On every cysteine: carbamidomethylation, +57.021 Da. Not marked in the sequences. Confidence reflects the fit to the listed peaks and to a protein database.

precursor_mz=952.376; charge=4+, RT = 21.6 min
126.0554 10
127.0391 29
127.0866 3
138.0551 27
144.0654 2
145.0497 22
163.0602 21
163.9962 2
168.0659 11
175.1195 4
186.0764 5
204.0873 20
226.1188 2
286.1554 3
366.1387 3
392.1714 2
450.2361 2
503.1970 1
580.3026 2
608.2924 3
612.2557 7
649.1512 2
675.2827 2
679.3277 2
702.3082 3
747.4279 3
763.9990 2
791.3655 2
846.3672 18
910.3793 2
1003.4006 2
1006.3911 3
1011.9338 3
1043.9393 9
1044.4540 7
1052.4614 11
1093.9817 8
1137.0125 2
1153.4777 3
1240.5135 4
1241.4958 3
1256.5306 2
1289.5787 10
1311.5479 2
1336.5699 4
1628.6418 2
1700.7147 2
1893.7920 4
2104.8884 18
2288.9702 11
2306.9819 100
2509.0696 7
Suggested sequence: VWQGHAN[+1702.5813]ASFCPHGYGCR, fairly confident
Molecular formula: C155H232N32O75S2
Matched intensity: 55%
Backbone bonds with an ion: 11 of 17
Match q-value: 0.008
Protein match: Laminin subunit alpha-5 (LAMA5, O15230)
Precursor neutral mass: 3805.475 Da
Explained peaks:
138.06	HexNAc fragment oxonium
144.07	HexNAc fragment oxonium
168.07	HexNAc-2H2O oxonium
175.12	y1
186.08	HexNAc-H2O oxonium
204.09	HexNAc oxonium
286.16	b2
366.14	HexHexNAc oxonium
392.17	y3
580.30	a5
608.29	b5
612.26	y5
679.33	b6
846.37	y7
1006.39	y8
1052.46	Y0++
1153.48	y9
1240.51	y10
1241.50	b11-NH3
1311.55	y11
1336.57	Y3++
2306.98	Y1

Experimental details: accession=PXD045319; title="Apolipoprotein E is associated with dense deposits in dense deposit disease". The biological material was derived from Homo sapiens. Experimental condition: material: laser-microdissected glomeruli (FFPE kidney biopsy). Digestion protease: trypsin.